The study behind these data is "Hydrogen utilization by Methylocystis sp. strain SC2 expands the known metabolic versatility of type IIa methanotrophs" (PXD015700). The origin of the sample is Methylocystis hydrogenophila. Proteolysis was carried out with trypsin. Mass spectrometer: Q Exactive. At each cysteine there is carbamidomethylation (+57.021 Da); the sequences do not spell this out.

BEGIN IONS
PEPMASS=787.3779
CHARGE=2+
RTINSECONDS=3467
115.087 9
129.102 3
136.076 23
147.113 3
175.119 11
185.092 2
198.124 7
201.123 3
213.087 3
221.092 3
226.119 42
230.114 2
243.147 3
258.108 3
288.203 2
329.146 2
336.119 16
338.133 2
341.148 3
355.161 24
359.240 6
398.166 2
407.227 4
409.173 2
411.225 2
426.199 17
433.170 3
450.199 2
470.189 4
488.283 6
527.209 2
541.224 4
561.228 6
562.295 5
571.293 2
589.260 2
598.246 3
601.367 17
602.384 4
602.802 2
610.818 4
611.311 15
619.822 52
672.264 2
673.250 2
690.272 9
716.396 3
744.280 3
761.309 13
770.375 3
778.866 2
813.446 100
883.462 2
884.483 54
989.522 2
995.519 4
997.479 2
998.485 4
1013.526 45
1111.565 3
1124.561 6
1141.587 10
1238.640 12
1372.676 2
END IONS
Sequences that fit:
1. YGDPQEAPDIEAIR | 99%
Modifications: none
Monoisotopic mass: 1572.7420 Da
Mass error: -0.5 ppm
Share of listed intensity explained: 90%
Measured neutral mass: 1572.741 Da
Stretches of unproven order: Y1-G2
Fragment annotation: 175.119 (y1+), 288.203 (y2+), 359.240 (y3+), 488.283 (y4+), 601.367 (y5+), 716.396 (y6+), 813.446 (y7+), 407.227 (y7++), 884.483 (y8+), 1013.526 (y9+), 1141.587 (y10+), 571.293 (y10++), 1238.640 (y11+), 619.822 (y11++), 221.092 (b2+), 336.119 (b3+), 433.170 (b4+), 561.228 (b5+), 690.272 (b6+), 761.309 (b7+), 995.519 (y9-H2O+), 1124.561 (y10-NH3+), 562.295 (y10-H2O++), 610.818 (y11-H2O++), 611.311 (y11-NH3++), 672.264 (b6-H2O+), 673.250 (b6-NH3+), 744.280 (b7-NH3+), 778.866 (p-NH3++), 185.092 (internal-DP-CO), 198.124 (internal-PQ-CO), 213.087 (internal-DP), 226.119 (internal-PQ), 230.114 (internal-QE-CO), 258.108 (internal-QE), 329.146 (internal-QEA), 341.148 (internal-DPQ), 355.161 (internal-PQE), 398.166 (internal-GDPQ), 426.199 (internal-PQEA), 470.189 (internal-DPQE), 136.076 (Imm-Y)